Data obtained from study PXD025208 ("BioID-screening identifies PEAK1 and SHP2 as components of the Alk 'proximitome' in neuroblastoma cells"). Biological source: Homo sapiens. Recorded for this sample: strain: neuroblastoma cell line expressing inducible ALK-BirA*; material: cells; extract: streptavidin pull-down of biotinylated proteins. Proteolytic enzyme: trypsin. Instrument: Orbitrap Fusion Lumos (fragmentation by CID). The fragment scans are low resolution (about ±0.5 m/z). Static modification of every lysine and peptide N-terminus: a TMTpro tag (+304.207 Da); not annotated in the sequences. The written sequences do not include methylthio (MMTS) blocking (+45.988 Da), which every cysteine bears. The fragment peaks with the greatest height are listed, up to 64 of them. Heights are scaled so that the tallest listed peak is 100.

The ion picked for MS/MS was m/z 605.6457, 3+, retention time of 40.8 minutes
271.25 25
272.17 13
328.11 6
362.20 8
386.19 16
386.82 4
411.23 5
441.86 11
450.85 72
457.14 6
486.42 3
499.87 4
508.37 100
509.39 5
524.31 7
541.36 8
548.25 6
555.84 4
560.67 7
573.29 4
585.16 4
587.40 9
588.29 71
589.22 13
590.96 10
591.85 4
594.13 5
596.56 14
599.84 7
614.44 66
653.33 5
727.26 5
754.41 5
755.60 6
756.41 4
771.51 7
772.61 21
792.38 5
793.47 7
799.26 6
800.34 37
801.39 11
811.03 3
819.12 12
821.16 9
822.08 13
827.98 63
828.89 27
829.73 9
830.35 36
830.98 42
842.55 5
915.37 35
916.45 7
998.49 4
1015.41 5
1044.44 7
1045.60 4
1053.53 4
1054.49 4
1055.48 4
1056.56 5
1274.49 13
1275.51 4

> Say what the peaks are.
541.36: y_4, 271.25: y_4^2, 771.51: y_6 +TE, 386.19: y_6^2, 450.85: y_7^2 +E, 1015.41: y_8 +D, 508.37: y_8^2, 614.44: y_10^2 +PD, 727.26: y_12^2 +PE, 362.20: b_1 +G, 588.29: b_3 +PE, 800.34: b_5 +PD, 915.37: b_6 +D, 1044.44: b_7 +E, 573.29: b_8^2 +T, 1274.49: b_9 +E, 772.61: b_11^2 +LR, 821.16: b_12^2 +P, 411.23: y_3-NH3, 524.31: y_4-NH3, 653.33: y_5-NH3, 754.41: y_6-NH3, 441.86: y_7-H2O^2, 589.22: b_3 iso1, 801.39: b_5 iso1, 916.45: b_6 iso1, 1045.60: b_7 iso1, 1275.51: b_9 iso1

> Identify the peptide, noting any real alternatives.
GPEPDDETELRPR (confidence 0.99)

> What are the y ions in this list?
y4, y6, y7, y8, y10 and y12.

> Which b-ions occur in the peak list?
b1, b3, b5, b6, b7, b8, b9, b11 and b12.

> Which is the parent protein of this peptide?
Eukaryotic translation initiation factor 2-alpha kinase 3 (EIF2AK3, Q9NZJ5), residues 89 to 101.

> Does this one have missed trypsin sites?
It has none.